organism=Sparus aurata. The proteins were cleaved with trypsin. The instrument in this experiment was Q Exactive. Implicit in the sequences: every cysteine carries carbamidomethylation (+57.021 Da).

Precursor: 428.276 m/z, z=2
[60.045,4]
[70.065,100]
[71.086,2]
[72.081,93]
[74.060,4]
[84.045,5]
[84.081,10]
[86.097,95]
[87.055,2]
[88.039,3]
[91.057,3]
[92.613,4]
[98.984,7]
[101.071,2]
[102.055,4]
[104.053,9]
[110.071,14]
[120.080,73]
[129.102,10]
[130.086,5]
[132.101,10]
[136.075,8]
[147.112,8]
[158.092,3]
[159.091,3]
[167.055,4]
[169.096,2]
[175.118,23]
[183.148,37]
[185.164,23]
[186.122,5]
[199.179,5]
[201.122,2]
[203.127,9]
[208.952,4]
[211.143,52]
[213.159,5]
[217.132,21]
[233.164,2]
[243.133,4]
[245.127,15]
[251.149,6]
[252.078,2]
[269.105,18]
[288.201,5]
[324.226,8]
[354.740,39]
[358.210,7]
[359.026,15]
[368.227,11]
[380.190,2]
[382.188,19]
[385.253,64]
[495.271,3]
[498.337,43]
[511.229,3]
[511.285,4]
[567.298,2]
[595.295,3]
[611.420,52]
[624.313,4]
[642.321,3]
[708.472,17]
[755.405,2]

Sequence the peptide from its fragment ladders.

Since the precursor at m/z 428.276 has charge 2+, its neutral mass is 854.537 Da.

y series read C-terminus first; origin at water plus a proton (19.018):
y1 175.118: +156.100 = R
y2 288.201: +113.083 = L/I
y3 385.253: +97.052 = P
y4 498.337: +113.084 = L/I
y5 611.420: +113.083 = L/I
y6 708.472: +97.052 = P
Final y -> MH+: 147.07 = F

The b-ion series, read from the N-terminus, with a start of 1.007 (one proton):
b2 245.127: +244.120 = a gap that may be F + P, or L/I + M (this step gives no order)
b3 358.210: +113.083 = L/I

This spectrum was matched to FPLIPIR, which has a computed mass of 854.538 Da. The ladders do not distinguish L from I.

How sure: very likely, 95%
Assigned peaks: 70.065 -> Imm-P | 86.097 -> Imm-L/I | 120.080 -> Imm-F | 158.092 -> y1-NH3+ | 175.118 -> y1+ | 183.148 -> internal-PL-CO | 211.143 -> internal-PL | 217.132 -> a2+ | 245.127 -> b2+ | 288.201 -> y2+ | 324.226 -> internal-PLI | 354.740 -> y6++ | 358.210 -> b3+ | 368.227 -> y3-NH3+ | 385.253 -> y3+ | 498.337 -> y4+ | 611.420 -> y5+ | 708.472 -> y6+